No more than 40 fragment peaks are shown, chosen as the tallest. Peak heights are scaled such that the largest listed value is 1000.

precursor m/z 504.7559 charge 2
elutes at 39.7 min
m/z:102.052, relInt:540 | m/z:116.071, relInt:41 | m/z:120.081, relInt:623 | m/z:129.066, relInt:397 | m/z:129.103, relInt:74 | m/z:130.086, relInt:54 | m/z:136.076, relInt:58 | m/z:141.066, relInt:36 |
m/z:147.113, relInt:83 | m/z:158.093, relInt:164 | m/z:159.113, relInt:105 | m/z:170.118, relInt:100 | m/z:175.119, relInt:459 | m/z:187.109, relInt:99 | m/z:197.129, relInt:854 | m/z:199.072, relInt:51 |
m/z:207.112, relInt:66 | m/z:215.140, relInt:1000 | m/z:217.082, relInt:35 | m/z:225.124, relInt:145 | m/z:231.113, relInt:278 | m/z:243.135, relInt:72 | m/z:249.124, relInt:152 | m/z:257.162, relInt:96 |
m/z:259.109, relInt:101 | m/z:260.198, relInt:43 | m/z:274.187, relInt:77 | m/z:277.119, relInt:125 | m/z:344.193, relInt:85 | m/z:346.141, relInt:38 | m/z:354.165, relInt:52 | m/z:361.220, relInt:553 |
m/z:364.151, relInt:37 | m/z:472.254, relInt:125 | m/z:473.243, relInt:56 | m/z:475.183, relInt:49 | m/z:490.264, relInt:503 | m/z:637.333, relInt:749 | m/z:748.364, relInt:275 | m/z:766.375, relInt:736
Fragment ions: [(120.081, "immonium F"), (158.093, "y1-NH3"), (159.113, "int. SV-CO"), (175.119, "y1"), (187.109, "int. SV"), (199.072, "int. ES-H2O"), (215.140, "a2"), (217.082, "int. ES"), (225.124, "b2-H2O"), (243.135, "b2"), (249.124, "int. EF-CO"), (257.162, "y2-NH3"), (259.109, "int. EF-H2O"), (274.187, "y2"), (277.119, "int. EF"), (344.193, "y3-NH3"), (346.141, "int. FES-H2O"), (354.165, "b3-H2O"), (361.220, "y3"), (364.151, "int. FES"), (472.254, "y4-H2O"), (490.264, "y4"), (637.333, "y5"), (748.364, "y6-H2O"), (766.375, "y6")]
Shortlist:
* EIEFESVR (confident, 99%)
Modified residues: none | Elemental formula: C44H69N11O16 | Theoretical neutral mass: 1007.4924 Da | Share of listed intensity explained: 70% | Bond coverage: 6 of 7 | Source protein: V-type ATP synthase subunit I (HMPREF9195_00226, A0AA87TFG3) | Position in protein: 233-240 | Observed mass: 1007.497 Da | Stretches of unproven order: E1-I2

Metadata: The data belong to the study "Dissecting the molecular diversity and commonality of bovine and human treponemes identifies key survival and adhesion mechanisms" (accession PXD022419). Conditions of this sample: material: cell pellet. Digestion: trypsin. Mass spectrometer used: Q Exactive.